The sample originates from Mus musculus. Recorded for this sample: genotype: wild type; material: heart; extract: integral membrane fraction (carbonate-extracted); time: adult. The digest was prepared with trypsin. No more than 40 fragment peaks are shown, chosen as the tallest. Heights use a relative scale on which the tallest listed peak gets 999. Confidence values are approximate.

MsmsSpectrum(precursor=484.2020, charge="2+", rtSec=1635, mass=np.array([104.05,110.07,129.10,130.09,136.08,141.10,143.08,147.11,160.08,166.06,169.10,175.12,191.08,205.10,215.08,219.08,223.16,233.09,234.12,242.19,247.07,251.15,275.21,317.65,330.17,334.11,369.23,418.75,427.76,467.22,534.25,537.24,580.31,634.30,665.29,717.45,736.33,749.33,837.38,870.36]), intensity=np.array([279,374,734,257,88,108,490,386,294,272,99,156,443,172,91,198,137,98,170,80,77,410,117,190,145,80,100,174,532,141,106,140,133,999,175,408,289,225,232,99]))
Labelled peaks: y1 +R (175.12), y4 +SC[+71.0371]T (537.24), y5 +P (634.30), y5(2+) (317.65), y6 +D (749.33), b2 +SM (219.08), b3 +D (334.11), a2 (191.08), Imm-M (104.05)
Top candidate: SMDPSC[+71.0371]TR (favoured)
Neutral mass: 966.389 Da